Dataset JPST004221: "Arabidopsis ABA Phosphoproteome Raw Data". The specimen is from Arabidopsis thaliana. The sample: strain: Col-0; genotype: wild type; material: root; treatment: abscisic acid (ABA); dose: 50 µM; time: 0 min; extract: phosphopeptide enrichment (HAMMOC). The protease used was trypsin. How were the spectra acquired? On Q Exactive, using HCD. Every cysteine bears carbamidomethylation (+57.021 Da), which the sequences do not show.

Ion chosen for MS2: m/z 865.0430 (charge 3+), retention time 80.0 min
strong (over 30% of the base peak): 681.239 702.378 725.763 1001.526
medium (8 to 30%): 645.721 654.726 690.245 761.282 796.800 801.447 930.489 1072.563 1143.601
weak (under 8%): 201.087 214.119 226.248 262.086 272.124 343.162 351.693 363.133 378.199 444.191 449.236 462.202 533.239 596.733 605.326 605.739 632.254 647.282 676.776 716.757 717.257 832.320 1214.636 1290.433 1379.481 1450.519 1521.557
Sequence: M[+15.9949]NTVANY[+79.9663]DSDTAAAAAEVPGVASSGK (confidence 0.60); alternatively M[+15.9949]NTVANYDS[+79.9663]DTAAAAAEVPGVASSGK (confidence 0.40)
The site of the modification is ambiguous.
Source protein: DNA polymerase V family (MSJ1.26, Q9FGF4)
Protein's organism: Arabidopsis thaliana
Measured neutral mass: 2592.107 Da
Fragment ions (top candidate):
ion	m/z
internal-AE	201.087
internal-AAA	214.119
b2	262.086
internal-AAE	272.124
internal-AAAE	343.162
y8++	351.693
b3	363.133
y4	378.199
b4-H2O	444.191
y5	449.236
b4	462.202
b5	533.239
y7	605.326
b6	647.282
y8	702.378
y9	801.447
y10	930.489
y11	1001.526
y12	1072.563
y13	1143.601
y14	1214.636
b11-H2O	1290.433
b12	1379.481
b13	1450.519
b14	1521.557